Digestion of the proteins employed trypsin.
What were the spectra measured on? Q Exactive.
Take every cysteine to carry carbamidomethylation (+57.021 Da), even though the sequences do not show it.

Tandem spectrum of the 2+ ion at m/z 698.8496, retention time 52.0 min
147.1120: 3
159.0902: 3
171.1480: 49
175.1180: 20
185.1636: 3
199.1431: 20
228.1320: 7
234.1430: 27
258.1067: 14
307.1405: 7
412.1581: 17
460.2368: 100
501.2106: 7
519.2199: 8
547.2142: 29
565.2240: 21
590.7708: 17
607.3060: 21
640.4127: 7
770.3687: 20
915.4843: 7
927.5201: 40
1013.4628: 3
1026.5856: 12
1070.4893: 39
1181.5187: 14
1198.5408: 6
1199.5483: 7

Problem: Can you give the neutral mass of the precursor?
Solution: 1395.685 Da, where the mass equals 2 times (m/z − 1.00728).

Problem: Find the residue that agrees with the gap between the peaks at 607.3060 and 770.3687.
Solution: The residue matching the gap of 163.0627 is tyrosine (Y), residue mass 163.0633.

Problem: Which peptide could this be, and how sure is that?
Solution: VVQGGWYFPESK
How sure: near certain
Close rivals: n/a

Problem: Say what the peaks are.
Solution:
147.1120 → y1
159.0902 → Imm-W
171.1480 → a2
199.1431 → b2
228.1320 → internal-VQ
234.1430 → y2
460.2368 → y4
590.7708 → y10-H2O++
607.3060 → y5
770.3687 → y6
1013.4628 → y8
1070.4893 → y9
1181.5187 → y10-NH3
1198.5408 → y10
1199.5483 → y10 isotope

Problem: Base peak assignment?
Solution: m/z 460.2368 represents y4, namely the last 4 residues (PESK), charge 1+.

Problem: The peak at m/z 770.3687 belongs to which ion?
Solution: For m/z 770.3687, the assignment is y6: the last 6 residues (YFPESK), charge 1+.